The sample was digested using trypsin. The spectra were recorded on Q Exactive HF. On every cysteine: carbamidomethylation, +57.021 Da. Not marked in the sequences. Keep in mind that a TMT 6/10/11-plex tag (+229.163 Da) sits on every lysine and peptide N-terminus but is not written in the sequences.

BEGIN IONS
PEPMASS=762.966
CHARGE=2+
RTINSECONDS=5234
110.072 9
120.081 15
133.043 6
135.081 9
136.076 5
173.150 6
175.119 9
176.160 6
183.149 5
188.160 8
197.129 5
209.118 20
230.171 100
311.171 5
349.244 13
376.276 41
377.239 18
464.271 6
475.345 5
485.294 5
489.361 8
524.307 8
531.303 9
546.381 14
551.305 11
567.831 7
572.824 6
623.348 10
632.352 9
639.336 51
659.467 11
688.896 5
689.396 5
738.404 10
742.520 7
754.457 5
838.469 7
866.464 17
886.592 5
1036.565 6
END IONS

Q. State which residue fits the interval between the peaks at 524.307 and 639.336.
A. The spacing comes out at 115.029. That corresponds to aspartate (D), residue mass 115.027.

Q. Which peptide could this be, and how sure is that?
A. FFDVQLGIK
Match probability: 99%

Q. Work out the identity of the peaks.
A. 376.276 y1 +K; 489.361 y2 +I; 546.381 y3 +G; 659.467 y4 +L; 886.592 y6 +VQ; 377.239 b1 +F; 524.307 b2 +F; 639.336 b3 +D; 738.404 b4 +V; 866.464 b5 +Q; 1036.565 b7 +LG; 349.244 a1; 838.469 a5; 754.457 prec-NH3^2+; 120.081 immonium F; 230.171 intact tag